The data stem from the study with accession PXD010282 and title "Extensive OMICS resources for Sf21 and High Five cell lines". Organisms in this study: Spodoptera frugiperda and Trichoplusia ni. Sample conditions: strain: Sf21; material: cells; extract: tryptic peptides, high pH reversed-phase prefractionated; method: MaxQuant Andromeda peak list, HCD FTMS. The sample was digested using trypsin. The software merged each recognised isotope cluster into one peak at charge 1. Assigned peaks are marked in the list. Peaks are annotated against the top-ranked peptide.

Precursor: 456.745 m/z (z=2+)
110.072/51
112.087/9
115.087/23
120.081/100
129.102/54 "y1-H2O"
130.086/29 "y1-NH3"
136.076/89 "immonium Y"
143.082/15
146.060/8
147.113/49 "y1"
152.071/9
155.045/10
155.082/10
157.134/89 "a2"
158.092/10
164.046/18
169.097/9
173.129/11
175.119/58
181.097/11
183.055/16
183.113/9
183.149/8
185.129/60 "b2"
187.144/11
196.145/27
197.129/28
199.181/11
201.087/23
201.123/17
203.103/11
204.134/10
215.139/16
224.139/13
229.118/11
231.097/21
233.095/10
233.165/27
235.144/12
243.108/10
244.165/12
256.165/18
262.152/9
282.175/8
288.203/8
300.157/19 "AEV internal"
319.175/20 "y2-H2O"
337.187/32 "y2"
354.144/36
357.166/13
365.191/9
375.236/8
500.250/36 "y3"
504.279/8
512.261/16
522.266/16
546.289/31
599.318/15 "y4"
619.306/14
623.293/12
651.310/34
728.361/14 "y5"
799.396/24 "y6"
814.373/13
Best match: IAEVYW(+3.99)K 90%
PTMs: oxidation to kynurenine on W6
Chemical formula: C44H65N9O12
Bond coverage: 6 of 6
Stretches of unproven order: none